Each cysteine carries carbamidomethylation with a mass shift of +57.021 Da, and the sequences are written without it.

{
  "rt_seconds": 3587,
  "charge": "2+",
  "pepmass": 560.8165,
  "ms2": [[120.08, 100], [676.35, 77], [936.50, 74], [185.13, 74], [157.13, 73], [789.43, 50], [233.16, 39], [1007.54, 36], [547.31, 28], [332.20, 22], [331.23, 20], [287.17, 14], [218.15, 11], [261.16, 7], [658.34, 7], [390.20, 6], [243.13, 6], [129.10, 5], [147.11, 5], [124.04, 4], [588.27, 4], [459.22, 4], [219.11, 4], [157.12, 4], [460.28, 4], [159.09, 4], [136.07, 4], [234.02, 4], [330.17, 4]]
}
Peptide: IAFLESELAK (confidence 0.99)
Modifications: none | Elemental formula: C52H85N11O16 | Precursor mass error: +0.8 ppm | Bond coverage: 9 of 9 | Neutral mass: 1119.618 Da | Order not shown by the fragments: none
Matched peaks:
immonium F: 120.08
y1-H2O: 129.10
y1: 147.11
a2: 157.13
b2: 185.13
y2: 218.15
int AF: 219.11
int FL-CO: 233.16
int LE: 243.13
int FL: 261.16
y6-NH3++: 330.17
y3: 331.23
b3: 332.20
int FLE: 390.20
y4: 460.28
y5: 547.31
y6-H2O: 658.34
y6: 676.35
y7: 789.43
y8: 936.50
y9: 1007.54

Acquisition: Virions purified by sucrose gradient, lysed in 0.5% SDS at 65°C, TCA precipitated, reduced with DTT, alkylated with iodoacetamide, trypsin digested; nanoLC-MS/MS on EASY-nLC 1200 with Q Exactive Plus, Mascot search. Sample conditions: organism: Medusavirus; material: purified virus particles; extract: whole virion proteins, tryptic digest; genome: AP018495. For digestion, trypsin was used. Acquired on Q Exactive Plus.